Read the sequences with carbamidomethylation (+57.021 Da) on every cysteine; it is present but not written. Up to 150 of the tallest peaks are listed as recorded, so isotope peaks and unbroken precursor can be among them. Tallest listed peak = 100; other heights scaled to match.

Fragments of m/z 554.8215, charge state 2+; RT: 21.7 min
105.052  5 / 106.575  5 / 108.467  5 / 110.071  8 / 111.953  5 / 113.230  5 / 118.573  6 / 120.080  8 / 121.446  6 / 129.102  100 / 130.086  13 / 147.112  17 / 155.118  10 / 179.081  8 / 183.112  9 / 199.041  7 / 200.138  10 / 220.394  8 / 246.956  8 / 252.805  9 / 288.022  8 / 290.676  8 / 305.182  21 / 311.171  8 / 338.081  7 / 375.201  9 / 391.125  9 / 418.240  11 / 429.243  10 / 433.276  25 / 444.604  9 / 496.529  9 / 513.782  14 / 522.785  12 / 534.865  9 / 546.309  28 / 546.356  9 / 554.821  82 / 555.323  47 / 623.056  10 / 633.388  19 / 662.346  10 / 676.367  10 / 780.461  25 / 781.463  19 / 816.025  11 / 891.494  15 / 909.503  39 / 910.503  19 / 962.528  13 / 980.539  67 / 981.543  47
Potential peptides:
  KAEFSLKGTK (confidence 0.99)
Molecular formula: C50H85N13O15 | Error: -0.3 ppm | Explained intensity: 73% | Cleavages seen: 8 of 9 | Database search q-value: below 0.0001 | Measured neutral mass: 1107.628 Da | Residues whose order the peaks leave open: G8-T9
Labelled peaks: 120.080 (immonium F), 129.102 (y1-H2O), 130.086 (y1-NH3), 147.112 (y1), 183.112 (b2-NH3), 200.138 (b2), 305.182 (y3), 311.171 (b3-H2O), 433.276 (y4), 546.309 (parent-NH3²⁺), 546.356 (y5), 554.821 (parent²⁺), 555.323 (parent²⁺ isotope), 633.388 (y6), 676.367 (b6), 780.461 (y7), 781.463 (y7 isotope), 891.494 (y8-H2O), 909.503 (y8), 910.503 (y8 isotope), 962.528 (b9), 980.539 (y9), 981.543 (y9 isotope)

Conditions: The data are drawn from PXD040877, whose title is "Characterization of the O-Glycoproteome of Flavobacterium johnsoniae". Organism: Flavobacterium johnsoniae UW101. Experimental condition: strain: UW101; extract: SDS-PAGE gel bands, trypsin digest. Peptides were produced with trypsin as the protease. Instrument used: Orbitrap Fusion Lumos.